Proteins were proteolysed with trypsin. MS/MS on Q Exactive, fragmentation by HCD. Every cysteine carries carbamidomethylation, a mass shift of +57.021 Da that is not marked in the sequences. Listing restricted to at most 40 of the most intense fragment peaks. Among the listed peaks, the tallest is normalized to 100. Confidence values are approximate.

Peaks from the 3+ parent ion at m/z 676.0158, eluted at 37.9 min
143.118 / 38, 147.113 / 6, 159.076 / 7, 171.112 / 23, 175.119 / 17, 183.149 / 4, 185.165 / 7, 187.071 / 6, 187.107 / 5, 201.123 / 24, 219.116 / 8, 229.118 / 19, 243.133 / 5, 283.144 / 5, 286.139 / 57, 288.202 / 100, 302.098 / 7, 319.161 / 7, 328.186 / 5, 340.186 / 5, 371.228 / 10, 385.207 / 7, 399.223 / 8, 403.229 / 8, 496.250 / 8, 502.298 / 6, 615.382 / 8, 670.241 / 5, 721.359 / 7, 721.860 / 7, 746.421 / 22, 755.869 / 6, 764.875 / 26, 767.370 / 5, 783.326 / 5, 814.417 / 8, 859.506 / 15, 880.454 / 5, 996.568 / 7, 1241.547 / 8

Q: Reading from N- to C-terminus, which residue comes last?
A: Arginine [R].

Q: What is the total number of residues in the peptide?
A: 19 residues in total.

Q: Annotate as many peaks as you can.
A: a2 (143.118) | GT internal (159.076) | b2 (171.112) | y1 (175.119) | VS internal (187.107) | ID-CO internal (201.123) | ID internal (229.118) | b3 (286.139) | y2 (288.202) | DLV internal (328.186) | a4 (371.228) | b4 (399.223) | y3 (403.229) | y4 (502.298) | y5 (615.382) | y13++ (721.359) | y13++ isotope (721.860) | y6 (746.421) | y14-H2O++ (755.869) | y14++ (764.875) | y7 (859.506) | y8 (996.568)

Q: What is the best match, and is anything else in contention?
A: GIDLVSGGTDN(+0.98)HLMLVDLR
Estimated confidence: 0.90

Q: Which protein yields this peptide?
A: Serine hydroxymethyltransferase (glyA, A3DEB1, Acetivibrio thermocellus), residues 303 to 321.